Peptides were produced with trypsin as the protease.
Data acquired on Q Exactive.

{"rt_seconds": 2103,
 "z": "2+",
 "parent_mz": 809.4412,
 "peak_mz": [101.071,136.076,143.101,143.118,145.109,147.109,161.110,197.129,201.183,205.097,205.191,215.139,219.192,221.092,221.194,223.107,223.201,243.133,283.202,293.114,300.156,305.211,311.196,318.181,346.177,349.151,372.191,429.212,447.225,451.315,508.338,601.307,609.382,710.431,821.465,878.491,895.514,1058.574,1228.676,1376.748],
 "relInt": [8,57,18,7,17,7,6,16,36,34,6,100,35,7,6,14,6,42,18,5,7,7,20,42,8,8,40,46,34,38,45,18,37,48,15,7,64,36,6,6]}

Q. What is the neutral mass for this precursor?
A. 1616.868 Da, found by subtracting 1.00728 from the m/z and multiplying the difference by 2.

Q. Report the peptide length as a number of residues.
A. 12 residues long.

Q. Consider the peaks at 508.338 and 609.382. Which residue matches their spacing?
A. Delta = 101.044; match: threonine (T) (residue mass 101.048).

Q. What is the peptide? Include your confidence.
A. EIFGLYGQTTGK[iTRAQ8plex] (very high)

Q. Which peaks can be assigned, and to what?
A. 101.071: Imm-Q; 136.076: Imm-Y; 205.097: int(FG); 215.139: a(2); 221.092: int(YG); 243.133: b(2); 305.211: tag ion; 318.181: int(IFG); 349.151: int(YGQ); 372.191: b(3)-H2O; 429.212: b(4)-H2O; 447.225: b(4); 451.315: y(1); 508.338: y(2); 609.382: y(3); 710.431: y(4); 821.465: y(5)-NH3; 878.491: y(6)-NH3; 895.514: y(6); 1058.574: y(7); 1228.676: y(9)